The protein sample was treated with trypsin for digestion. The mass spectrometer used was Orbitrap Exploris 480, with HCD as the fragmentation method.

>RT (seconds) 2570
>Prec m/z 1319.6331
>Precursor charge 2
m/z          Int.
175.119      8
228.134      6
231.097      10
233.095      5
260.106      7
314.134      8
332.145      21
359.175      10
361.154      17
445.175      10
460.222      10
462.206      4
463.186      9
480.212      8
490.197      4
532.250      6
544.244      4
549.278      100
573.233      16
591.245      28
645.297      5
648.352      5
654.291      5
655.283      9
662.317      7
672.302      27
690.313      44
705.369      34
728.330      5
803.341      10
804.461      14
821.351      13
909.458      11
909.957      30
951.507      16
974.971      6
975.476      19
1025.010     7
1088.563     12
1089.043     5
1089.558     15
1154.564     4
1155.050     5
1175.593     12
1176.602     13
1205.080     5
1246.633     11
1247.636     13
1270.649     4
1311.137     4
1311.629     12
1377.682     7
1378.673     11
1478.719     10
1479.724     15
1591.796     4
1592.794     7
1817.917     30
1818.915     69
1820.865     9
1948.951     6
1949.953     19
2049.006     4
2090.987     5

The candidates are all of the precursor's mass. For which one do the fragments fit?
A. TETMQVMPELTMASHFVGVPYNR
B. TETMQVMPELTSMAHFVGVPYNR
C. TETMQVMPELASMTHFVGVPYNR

Candidate A. Matched b and y ions by option: 21 for A, 19 for B and 18 for C.

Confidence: almost certain, 99%
Fragment matches:
y1 175.119
internal QV 228.134
b2 231.097
internal TM 233.095
internal MQ 260.106
b3-H2O 314.134
b3 332.145
internal MQV 359.175
internal TMQ 361.154
b4-H2O 445.175
internal TMQV 460.222
b4 463.186
internal ETMQ 490.197
y4-NH3 532.250
y4 549.278
b5-H2O 573.233
b5 591.245
y5 648.352
a6 662.317
b6-H2O 672.302
b6 690.313
y6 705.369
b7-H2O 803.341
b7 821.351
y16++ 909.458
y8 951.507
y17++ 974.971
y9 1088.563
y9 M+1 1089.558
y10 1175.593
y10 M+1 1176.602
y11 1246.633
y11 M+1 1247.636
y12 1377.682
y13 1478.719
y13 M+1 1479.724
y14 1591.796
y14 M+1 1592.794
y16 1817.917
y17 1948.951